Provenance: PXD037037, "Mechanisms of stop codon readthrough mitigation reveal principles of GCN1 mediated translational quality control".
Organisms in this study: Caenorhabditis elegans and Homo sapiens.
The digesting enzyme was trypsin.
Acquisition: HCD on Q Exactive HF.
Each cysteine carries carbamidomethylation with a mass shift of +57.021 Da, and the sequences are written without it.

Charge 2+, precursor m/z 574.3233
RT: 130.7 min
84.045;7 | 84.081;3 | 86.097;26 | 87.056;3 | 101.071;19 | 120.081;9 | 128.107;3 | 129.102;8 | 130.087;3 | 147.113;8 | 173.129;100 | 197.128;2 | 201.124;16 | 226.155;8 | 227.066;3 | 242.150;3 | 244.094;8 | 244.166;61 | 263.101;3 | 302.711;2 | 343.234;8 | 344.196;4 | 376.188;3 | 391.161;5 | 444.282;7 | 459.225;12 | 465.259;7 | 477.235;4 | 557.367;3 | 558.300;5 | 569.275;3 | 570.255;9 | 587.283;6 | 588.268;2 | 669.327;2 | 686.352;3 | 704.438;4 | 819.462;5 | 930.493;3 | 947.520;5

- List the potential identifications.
  #1 SLQDFLTVPK, high, 99%

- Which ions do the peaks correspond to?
  y1	147.113
y2	244.166
y3	343.234
y4	444.282
y5	557.367
y6	704.438
y7	819.462
y8	947.520
b2	201.124
y1-H2O	129.102
y1-NH3	130.087
y2-H2O	226.155
y8-NH3	930.493
y8-H2O++	465.259
b6-H2O	686.352
a2	173.129
VP internal	197.128
LQ internal	242.150
QD internal	244.094
DF internal	263.101
DFL internal	376.188
QDF internal	391.161
DFLT internal	477.235
Q-NH3 immonium	84.045
K-NH3 immonium	84.081
L/I immonium	86.097
Q immonium	101.071
F immonium	120.081

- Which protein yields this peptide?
  GLOBIN domain-containing protein (CELE_F23D12.11, C6KRL2, Caenorhabditis elegans), residues 5 to 14.

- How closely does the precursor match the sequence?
  Calculated m/z 574.3215 implies an error of +3.1 ppm.

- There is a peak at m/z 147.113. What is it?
  The signal at m/z 147.113 is annotated y1: the last residue (K), charge 1+.